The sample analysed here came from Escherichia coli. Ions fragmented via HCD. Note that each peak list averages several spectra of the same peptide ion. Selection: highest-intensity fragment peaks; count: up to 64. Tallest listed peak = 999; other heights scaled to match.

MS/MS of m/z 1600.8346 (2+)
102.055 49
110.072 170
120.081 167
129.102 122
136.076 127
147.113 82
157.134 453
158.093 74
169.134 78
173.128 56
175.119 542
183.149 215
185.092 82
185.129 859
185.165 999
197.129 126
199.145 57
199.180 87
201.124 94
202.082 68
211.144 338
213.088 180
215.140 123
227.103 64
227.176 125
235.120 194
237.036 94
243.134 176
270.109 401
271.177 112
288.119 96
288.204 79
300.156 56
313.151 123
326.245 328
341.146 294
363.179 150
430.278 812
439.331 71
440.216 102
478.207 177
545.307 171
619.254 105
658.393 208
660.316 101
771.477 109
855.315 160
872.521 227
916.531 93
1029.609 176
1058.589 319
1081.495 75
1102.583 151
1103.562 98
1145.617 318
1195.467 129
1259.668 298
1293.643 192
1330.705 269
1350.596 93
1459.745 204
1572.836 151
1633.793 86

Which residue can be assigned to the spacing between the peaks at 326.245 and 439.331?
Gap: 113.086 | Match: leucine or isoleucine (L/I) | Residue mass: 113.084

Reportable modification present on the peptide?
Yes, the peptide has carbamidomethylation on C10.

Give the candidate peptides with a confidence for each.
IVILPHQDLC[Carbamidomethyl]PDGAVLEANSGETILDAALR - 0.99

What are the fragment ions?
imm E = 102.055 | imm H = 110.072 | internal AL-CO = 157.134 | y1-NH3 = 158.093 | y1 = 175.119 | internal LP-CO = 183.149 | internal PD-CO = 185.092 | internal AL = 185.129 | a2 = 185.165 | internal TI-H2O = 197.129 | internal IL-CO = 199.180 | internal NS = 202.082 | internal LP = 211.144 | internal PD = 213.088 | internal TI = 215.140 | internal IL = 227.176 | internal PH = 235.120 | internal LE = 243.134 | internal PDG = 270.109 | y2-NH3 = 271.177 | internal GET = 288.119 | y2 = 288.204 | internal LDA = 300.156 | b3 = 326.245 | internal PDGA = 341.146 | internal PHQ = 363.179 | y4 = 430.278 | b4 = 439.331 | internal PDGAV = 440.216 | internal PHQD = 478.207 | y5 = 545.307 | y6 = 658.393 | y7 = 771.477 | y8 = 872.521 | b8 = 916.531 | b9 = 1029.609 | y10 = 1058.589 | y11 = 1145.617 | y12 = 1259.668 | y13 = 1330.705 | y14 = 1459.745 | y15 = 1572.836

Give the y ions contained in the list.
y1, y2, y4, y5, y6, y7, y8, y10, y11, y12, y13, y14 and y15.